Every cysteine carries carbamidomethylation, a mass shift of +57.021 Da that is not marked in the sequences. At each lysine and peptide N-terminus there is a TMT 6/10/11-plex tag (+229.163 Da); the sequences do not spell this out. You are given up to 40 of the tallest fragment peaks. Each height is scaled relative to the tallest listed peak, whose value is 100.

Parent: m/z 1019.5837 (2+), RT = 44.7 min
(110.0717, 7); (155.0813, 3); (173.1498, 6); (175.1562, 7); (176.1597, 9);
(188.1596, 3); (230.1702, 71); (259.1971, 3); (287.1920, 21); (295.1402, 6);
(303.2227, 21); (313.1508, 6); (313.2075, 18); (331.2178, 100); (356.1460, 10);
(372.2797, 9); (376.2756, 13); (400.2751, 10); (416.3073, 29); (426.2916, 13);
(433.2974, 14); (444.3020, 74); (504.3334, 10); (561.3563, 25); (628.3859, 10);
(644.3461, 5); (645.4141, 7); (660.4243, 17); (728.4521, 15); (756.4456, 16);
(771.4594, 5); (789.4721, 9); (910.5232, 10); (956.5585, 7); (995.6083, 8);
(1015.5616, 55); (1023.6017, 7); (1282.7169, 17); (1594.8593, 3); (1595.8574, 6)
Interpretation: TIPSQPGIPEEVGAGK, probability 99%
PTMs: only the fixed ones | Molecular formula: C85[13C]8H154N20[15N]2O28 | Theoretical neutral mass: 2037.1512 Da | Intensity explained: 83% | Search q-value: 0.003 | Protein's organism: Mus musculus | Residues whose order the peaks leave open: P3-S4, P6-G7, P9-E10
Ions assigned: b1 331.2178 | b2 444.3020 | cleaved tag 230.1702 | y8 1015.5616 | a2 416.3073 | y4 561.3563 | a1 303.2227 | y5 660.4243 | y11 1282.7169 | b5 756.4456 | a5 728.4521 | y2 433.2974 | y1 376.2756 | b2-H2O 426.2916 | b7 910.5232 | int PEE 356.1460 | y3 504.3334 | b4 628.3859 | y6 789.4721 | a8 995.6083 | b8 1023.6017 | int PSQ-H2O 295.1402 | int PSQ 313.1508 | y6-H2O 771.4594 | int PG 155.0813 | y14 1594.8593

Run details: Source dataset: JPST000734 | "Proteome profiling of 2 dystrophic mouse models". The sample comes from Mus musculus. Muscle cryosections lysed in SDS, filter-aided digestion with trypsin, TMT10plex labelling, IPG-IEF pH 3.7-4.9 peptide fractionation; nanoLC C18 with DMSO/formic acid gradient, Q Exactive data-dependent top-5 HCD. The sample: strain: C57BL/6 background; material: tibialis anterior muscle; health: mixed: healthy and Duchenne muscular dystrophy models; multiplexed genotypes: wild type, mdx, mdx52 (3 mice each); fraction: IEF fraction 55. The proteins had been digested by trypsin. Fragmentation was carried out by HCD, with Q Exactive as the instrument.